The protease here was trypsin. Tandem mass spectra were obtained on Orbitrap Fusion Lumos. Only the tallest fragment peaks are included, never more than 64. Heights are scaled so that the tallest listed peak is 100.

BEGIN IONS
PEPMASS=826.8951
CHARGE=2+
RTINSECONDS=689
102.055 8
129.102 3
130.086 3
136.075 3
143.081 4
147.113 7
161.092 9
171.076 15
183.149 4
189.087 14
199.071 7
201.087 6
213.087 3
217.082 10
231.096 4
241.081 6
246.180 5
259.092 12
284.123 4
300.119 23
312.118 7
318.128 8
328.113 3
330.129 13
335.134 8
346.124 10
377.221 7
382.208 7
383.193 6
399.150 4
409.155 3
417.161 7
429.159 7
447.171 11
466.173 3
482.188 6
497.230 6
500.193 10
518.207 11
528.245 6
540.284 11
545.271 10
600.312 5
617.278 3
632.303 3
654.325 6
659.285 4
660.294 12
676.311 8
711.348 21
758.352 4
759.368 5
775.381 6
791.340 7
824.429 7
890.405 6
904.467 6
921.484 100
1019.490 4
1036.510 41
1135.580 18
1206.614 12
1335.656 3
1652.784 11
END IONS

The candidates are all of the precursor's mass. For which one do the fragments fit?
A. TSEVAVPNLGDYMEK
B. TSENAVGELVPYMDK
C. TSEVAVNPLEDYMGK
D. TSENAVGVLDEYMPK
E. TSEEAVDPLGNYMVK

Pick E, TSEEAVDPLGNYMVK. Matched b and y ions: 4 for A, 4 for B, 4 for C, 4 for D and 17 for E.

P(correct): 99%
Fragment matches:
921.484,y8
1036.510,y9
300.119,b3-H2O
711.348,y6
1135.580,y10
171.076,b2-H2O
189.087,b2
330.129,EEA internal
259.092,EE internal
1206.614,y11
540.284,y4
518.207,b5
1652.784,prec
447.171,b4
545.271,PLGNY internal
500.193,b5-H2O
346.124,SEE internal
217.082,SE internal
161.092,a2
676.311,PLGNYM internal
318.128,b3
335.134,GNY internal
102.055,Imm-E
429.159,b4-H2O
377.221,y3
417.161,SEEA internal
312.118,EEA-H2O internal
382.208,PLGN internal
147.113,y1
824.429,y7
199.071,SE-H2O internal
241.081,EE-H2O internal
201.087,EA internal
383.193,AVDP internal
654.325,y5
246.180,y2
231.096,EE-CO internal
1019.490,y9-NH3
328.113,SEE-H2O internal
213.087,DP internal
136.075,Imm-Y
1335.656,y12
129.102,y1-H2O
617.278,b6
130.086,y1-NH3
409.155,NYM internal
466.173,GNYM internal